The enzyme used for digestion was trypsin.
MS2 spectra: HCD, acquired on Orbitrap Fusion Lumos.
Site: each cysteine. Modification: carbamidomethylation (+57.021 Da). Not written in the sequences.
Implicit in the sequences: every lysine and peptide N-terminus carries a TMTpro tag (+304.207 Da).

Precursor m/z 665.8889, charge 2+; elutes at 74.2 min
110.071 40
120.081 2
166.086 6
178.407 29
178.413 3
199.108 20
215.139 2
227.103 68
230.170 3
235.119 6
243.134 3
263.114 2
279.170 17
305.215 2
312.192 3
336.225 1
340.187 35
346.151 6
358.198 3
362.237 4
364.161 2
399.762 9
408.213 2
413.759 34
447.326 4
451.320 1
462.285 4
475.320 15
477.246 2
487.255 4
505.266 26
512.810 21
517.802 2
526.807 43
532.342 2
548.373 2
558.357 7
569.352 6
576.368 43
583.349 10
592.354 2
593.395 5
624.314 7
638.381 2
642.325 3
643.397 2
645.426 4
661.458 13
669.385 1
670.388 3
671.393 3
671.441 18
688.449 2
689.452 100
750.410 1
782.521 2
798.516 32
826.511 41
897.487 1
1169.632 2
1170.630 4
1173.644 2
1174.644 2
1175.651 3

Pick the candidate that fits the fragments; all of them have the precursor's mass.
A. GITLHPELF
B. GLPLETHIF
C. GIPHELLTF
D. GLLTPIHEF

Option: A; peptide: GITLHPELF.

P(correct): 0.99
Fragment ions: 110.071 -> imm. H, 120.081 -> imm. F, 166.086 -> y1+, 199.108 -> PE-CO internal, 215.139 -> IT internal, 227.103 -> PE internal, 235.119 -> HP internal, 243.134 -> EL internal, 279.170 -> y2+, 305.215 -> whole tag, 340.187 -> PEL internal, 346.151 -> HPE-H2O internal, 362.237 -> b1+, 364.161 -> HPE internal, 408.213 -> y3+, 413.759 -> b5++, 447.326 -> a2+, 462.285 -> b6++, 475.320 -> b2+, 477.246 -> LHPE internal, 487.255 -> y4-H2O+, 505.266 -> y4+, 517.802 -> b7-H2O++, 526.807 -> b7++, 548.373 -> a3+, 558.357 -> b3-H2O+, 576.368 -> b3+, 583.349 -> b8++, 624.314 -> y5-H2O+, 642.325 -> y5+, 661.458 -> a4+, 671.441 -> b4-H2O+, 689.452 -> b4+, 798.516 -> a5+, 826.511 -> b5+